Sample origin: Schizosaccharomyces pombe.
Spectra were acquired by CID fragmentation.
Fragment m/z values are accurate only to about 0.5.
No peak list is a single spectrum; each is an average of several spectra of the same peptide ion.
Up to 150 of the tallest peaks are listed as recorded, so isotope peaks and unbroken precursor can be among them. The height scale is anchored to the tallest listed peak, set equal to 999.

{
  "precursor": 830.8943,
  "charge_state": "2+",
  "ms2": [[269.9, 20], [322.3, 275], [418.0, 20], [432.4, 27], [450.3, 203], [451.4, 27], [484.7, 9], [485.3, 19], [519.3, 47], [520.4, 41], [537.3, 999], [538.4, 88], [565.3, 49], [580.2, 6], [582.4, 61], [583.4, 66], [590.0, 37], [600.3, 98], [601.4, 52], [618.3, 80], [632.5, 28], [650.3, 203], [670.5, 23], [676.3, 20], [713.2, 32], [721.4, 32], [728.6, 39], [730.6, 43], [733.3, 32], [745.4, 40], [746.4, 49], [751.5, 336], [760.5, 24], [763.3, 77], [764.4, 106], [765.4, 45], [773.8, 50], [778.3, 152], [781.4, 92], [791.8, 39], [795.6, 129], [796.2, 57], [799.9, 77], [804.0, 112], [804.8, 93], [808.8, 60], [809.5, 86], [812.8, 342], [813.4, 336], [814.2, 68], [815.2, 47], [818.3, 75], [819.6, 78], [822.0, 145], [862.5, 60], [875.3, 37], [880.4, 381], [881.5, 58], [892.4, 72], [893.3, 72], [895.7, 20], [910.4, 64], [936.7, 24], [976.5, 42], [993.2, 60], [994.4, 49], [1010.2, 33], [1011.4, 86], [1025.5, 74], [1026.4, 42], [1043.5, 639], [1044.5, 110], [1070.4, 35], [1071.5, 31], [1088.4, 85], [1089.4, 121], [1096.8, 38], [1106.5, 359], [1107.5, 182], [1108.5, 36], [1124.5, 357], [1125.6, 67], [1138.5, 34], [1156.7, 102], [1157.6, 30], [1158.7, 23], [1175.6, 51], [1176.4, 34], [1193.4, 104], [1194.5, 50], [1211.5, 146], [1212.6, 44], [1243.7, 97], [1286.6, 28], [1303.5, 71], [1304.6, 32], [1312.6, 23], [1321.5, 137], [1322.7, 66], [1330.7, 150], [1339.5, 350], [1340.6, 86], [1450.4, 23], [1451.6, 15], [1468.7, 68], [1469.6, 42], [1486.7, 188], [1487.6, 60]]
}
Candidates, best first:
- NSESSLYETLSQFR (firm, 99%)
PTMs: none | Monoisotopic mass: 1659.7740 Da | Share of listed intensity explained: 63% | Bond coverage: 11 of 13 | Species: Schizosaccharomyces pombe | Order not shown by the fragments: N1-E3
What each peak is: 322.3 is y2, 450.3 is y3, 451.4 is y3 isotope, 519.3 is y4-H2O, 537.3 is y4, 538.4 is y4 isotope, 600.3 is b6-H2O, 618.3 is b6, 650.3 is y5, 751.5 is y6, 763.3 is b7-H2O, 764.4 is b7-NH3, 765.4 is b7-NH3 isotope, 781.4 is b7, 822.0 is p-H2O++, 862.5 is y7-H2O, 880.4 is y7, 881.5 is y7 isotope, 892.4 is b8-H2O, 893.3 is b8-NH3, 910.4 is b8, 1011.4 is b9, 1025.5 is y8-H2O, 1043.5 is y8, 1044.5 is y8 isotope, 1106.5 is b10-H2O, 1124.5 is b10, 1125.6 is b10 isotope, 1138.5 is y9-H2O, 1156.7 is y9, 1157.6 is y9 isotope, 1211.5 is b11, 1212.6 is b11 isotope, 1243.7 is y10, 1312.6 is y11-H2O, 1321.5 is b12-H2O, 1330.7 is y11, 1339.5 is b12, 1340.6 is b12 isotope, 1468.7 is b13-H2O, 1486.7 is b13, 1487.6 is b13 isotope